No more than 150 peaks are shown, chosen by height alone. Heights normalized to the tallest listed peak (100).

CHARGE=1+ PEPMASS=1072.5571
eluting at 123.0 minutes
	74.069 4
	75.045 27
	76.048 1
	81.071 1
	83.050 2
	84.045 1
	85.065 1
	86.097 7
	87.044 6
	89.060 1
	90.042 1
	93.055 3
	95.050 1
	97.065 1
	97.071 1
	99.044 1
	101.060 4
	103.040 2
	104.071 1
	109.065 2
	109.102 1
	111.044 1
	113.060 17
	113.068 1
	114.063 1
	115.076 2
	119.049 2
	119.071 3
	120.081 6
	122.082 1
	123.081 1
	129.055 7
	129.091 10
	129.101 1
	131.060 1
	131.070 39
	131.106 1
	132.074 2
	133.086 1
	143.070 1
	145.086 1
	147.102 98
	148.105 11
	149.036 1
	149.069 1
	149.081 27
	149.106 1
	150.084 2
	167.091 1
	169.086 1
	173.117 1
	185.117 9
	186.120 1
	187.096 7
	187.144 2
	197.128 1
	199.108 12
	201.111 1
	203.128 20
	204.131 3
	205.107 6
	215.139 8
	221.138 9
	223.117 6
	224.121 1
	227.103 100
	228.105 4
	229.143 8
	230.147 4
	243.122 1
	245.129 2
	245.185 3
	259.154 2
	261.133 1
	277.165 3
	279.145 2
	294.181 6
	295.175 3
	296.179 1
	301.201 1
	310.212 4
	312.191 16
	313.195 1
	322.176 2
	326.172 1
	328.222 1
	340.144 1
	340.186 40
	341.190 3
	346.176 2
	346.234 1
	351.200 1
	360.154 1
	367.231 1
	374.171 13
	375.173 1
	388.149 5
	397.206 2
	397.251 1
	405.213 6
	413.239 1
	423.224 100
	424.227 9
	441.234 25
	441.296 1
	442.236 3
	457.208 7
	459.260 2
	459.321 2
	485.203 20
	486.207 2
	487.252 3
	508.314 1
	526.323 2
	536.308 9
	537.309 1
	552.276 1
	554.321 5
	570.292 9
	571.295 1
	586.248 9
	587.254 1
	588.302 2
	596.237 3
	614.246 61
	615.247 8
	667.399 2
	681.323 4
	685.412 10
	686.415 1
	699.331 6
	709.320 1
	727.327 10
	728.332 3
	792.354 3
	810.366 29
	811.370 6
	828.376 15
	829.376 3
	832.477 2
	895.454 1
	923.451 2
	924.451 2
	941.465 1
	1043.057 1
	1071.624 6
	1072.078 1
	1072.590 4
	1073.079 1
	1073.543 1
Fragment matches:
- a1, 84.045
- Imm-L/I, 86.097
- Imm-F, 120.081
- y2, 245.185
- y3-H2O, 328.222
- y3, 346.234
- a3, 360.154
- b3, 388.149
- a4, 457.208
- y4, 459.321
- b4, 485.203
- b4 isotope, 486.207
- a5, 586.248
- a5 isotope, 587.254
- b5-H2O, 596.237
- b5, 614.246
- b5 isotope, 615.247
- y6-H2O, 667.399
- y6, 685.412
- y6 isotope, 686.415
- a6, 699.331
- b6-H2O, 709.320
- b6, 727.327
- b6 isotope, 728.332
- b7-H2O, 810.366
- b7-H2O isotope, 811.370
- b7, 828.376
- b7 isotope, 829.376
- y7, 832.477
- b8-H2O, 923.451
- b8-H2O isotope, 924.451
- b8, 941.465
Candidate peptides:
  [Gln->pyro-Glu]-QEFPEITIL | 99%
PTMs: cyclisation to pyroglutamate on the N-terminus
Theoretical neutral mass: 1071.5488 Da
Explained intensity: 22%
Bond coverage: 7 of 8
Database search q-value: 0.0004
Taxon: Homo sapiens
Neutral mass: 1071.550 Da
Order not fixed by the main ion series: Q1-E2

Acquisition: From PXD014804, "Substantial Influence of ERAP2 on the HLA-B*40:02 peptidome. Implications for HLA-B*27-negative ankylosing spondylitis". This sample is of Homo sapiens origin. Sample conditions: strain: HMy2.C1R transfected with HLA-B*40:02; material: B lymphoblastoid cells; extract: HLA class I-bound peptides (W6/32 immunoaffinity, acid elution). No enzymatic digestion preceded the measurement of these peptides. Spectra were recorded on Q Exactive using HCD fragmentation.